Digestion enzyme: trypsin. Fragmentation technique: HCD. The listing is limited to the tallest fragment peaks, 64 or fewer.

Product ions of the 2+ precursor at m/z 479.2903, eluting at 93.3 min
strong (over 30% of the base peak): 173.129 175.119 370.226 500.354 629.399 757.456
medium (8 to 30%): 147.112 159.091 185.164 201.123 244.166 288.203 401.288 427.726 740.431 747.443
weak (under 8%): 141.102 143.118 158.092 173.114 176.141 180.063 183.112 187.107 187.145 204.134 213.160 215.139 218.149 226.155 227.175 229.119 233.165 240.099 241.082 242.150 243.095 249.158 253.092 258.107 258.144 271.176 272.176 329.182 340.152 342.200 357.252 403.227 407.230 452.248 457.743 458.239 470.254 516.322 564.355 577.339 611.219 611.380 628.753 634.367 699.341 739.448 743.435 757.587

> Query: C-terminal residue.
Arginine [R].

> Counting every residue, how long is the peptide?
8 residues in total.

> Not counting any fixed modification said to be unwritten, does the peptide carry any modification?
None.

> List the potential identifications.
SLQEVLLR
ID confidence: 99%
Other contenders: none

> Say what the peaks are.
y1-NH3+ = 158.092, a2+ = 173.129, y1+ = 175.119, b2-H2O+ = 183.112, int(VL-CO) = 185.164, b2+ = 201.123, int(VL) = 213.160, int(LL) = 227.175, int(EV) = 229.119, int(QE-H2O) = 240.099, int(LQ) = 242.150, int(QE) = 258.107, y2-NH3+ = 271.176, y2+ = 288.203, b3+ = 329.182, int(EVL) = 342.200, y6-H2O++ = 370.226, y3+ = 401.288, y4+ = 500.354, y5+ = 629.399, y6-H2O+ = 739.448, y6-NH3+ = 740.431, y6+ = 757.456

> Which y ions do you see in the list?
y1, y2, y3, y4, y5 and y6.

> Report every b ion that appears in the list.
b2 and b3.

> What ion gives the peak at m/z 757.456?
The peak at m/z 757.456 is the ion y6+, which here means the last 6 residues (QEVLLR), charge 1+.

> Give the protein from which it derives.
JmjC domain-containing protein (B9G79_01190, A0A1Z3N474, Bdellovibrio bacteriovorus), residues 249 to 256.